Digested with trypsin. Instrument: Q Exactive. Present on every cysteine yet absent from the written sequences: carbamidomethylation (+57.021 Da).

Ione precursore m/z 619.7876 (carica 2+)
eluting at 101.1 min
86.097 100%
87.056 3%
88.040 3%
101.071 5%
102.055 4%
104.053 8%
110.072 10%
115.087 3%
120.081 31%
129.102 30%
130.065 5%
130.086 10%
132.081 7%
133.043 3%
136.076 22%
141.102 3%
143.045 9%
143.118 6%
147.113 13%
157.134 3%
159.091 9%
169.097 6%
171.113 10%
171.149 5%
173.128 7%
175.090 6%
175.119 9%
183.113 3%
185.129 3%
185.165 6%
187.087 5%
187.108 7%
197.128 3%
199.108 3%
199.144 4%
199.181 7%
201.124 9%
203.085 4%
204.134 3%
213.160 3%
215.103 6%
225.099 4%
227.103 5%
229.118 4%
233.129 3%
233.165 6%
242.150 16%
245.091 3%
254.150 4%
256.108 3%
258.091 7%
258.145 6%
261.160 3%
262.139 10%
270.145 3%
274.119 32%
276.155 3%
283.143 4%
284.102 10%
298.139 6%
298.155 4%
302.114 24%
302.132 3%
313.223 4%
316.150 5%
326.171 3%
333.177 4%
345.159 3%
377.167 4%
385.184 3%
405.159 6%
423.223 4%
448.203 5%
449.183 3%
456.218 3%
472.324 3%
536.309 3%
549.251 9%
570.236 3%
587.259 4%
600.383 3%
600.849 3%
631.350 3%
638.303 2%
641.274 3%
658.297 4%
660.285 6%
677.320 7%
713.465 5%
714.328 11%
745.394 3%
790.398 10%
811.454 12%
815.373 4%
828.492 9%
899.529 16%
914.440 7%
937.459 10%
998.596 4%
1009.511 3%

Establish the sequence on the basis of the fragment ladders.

Given a precursor m/z of 619.7876 and a charge of 2+, the neutral mass equals 1237.561 Da.

The y series is read from the C-terminus and starts from water plus a proton (19.018):
y1 147.113: +128.095 = K
y2 262.139: +115.026 = D
y3 377.167: +115.028 = tentatively D
y4 448.203: +71.036 = A
y5 549.251: +101.048 = T
y7 790.398: +241.147 = a gap that fits L/I + Q (order open)
y8 937.459: +147.061 = F
From the last y ion up to MH+: 301.11 = a gap that fits D + W (order open)

b ions: N-terminus first, starting mass one proton (1.007):
b2 302.114: +301.107 = a gap that fits D + W (order open)
b3 449.183: +147.069 = F

From these steps alone: <gap 301.107>F<gap 241.147>TA<gap 115.028>DK.

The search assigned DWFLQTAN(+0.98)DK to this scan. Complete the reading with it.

DW accounts for the 301.107 gap (calc. 301.106).
LQ accounts for the 241.147 gap (calc. 241.143).
N(+0.98) accounts for the 115.028 gap (calc. 115.027).
The whole peptide comes to 1237.562 Da, against 1237.561 measured.

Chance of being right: 99%
Explained peaks: 147.113 y1; 262.139 y2; 377.167 y3; 448.203 y4; 549.251 y5; 790.398 y7; 937.459 y8; 302.114 b2; 449.183 b3; 129.102 y1-H2O; 130.086 y1-NH3; 660.285 y6-NH3; 284.102 b2-H2O; 88.040 a1; 274.119 a2; 86.097 immonium L/I; 101.071 immonium Q; 120.081 immonium F; 159.091 immonium W